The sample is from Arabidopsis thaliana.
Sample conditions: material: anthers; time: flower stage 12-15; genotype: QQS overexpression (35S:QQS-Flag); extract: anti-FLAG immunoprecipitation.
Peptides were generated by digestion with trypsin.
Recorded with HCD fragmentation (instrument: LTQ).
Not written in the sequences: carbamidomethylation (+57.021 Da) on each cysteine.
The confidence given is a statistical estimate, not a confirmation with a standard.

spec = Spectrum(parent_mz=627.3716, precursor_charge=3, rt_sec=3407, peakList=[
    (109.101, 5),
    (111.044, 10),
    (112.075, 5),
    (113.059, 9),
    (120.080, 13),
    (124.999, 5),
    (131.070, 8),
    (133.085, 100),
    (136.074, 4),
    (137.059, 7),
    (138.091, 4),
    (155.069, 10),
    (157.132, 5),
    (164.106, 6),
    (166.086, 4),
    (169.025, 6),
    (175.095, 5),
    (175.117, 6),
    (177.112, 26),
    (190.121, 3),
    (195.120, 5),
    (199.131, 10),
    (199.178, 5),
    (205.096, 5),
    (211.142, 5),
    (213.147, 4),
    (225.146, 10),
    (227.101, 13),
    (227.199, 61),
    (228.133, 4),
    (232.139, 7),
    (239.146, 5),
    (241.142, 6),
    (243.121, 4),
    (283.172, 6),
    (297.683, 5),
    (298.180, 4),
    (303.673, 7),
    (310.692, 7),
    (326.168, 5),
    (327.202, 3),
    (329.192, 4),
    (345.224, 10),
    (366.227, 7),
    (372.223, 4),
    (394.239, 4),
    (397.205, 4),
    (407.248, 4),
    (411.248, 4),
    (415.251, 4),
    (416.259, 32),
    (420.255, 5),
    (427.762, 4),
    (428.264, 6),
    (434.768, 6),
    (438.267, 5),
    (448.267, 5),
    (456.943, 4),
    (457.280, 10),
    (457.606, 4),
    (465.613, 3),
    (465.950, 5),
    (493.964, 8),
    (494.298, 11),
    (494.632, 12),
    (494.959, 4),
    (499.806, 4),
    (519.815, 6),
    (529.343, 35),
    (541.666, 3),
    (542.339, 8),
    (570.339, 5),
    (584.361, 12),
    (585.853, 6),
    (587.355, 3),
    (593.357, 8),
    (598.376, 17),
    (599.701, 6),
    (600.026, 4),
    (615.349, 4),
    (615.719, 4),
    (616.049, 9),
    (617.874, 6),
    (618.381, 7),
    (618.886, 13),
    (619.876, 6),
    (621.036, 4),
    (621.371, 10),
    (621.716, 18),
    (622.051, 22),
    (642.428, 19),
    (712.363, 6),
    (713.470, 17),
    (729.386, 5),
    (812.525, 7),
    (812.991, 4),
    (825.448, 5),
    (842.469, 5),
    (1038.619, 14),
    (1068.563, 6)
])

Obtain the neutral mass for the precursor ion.
1879.093 Da, found by subtracting 1.00728 from the m/z and multiplying the difference by 3.

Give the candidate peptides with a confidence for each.
FGSPLLNLPEVAIIALGR
Est. probability: 99%

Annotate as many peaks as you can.
120.080 (imm F) | 175.117 (y1) | 205.096 (b2) | 232.139 (y2) | 326.168 (internal-PEV) | 345.224 (y3) | 397.205 (internal-PEVA) | 416.259 (y4) | 438.267 (internal-PLLN) | 519.815 (y10(2+)) | 529.343 (y5) | 587.355 (a6) | 615.349 (b6) | 621.371 (parent-18(3+)) | 642.428 (y6) | 712.363 (b7-17) | 713.470 (y7) | 729.386 (b7) | 812.525 (y8) | 825.448 (b8-17) | 842.469 (b8) | 1038.619 (y10) | 1068.563 (b10)

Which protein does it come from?
Lipoamide acyltransferase component of branched-chain alpha-keto acid dehydrogenase complex, mitochondrial (BCE2, Q9M7Z1), residues 409 to 426; it is shared, with other genes numbering 2.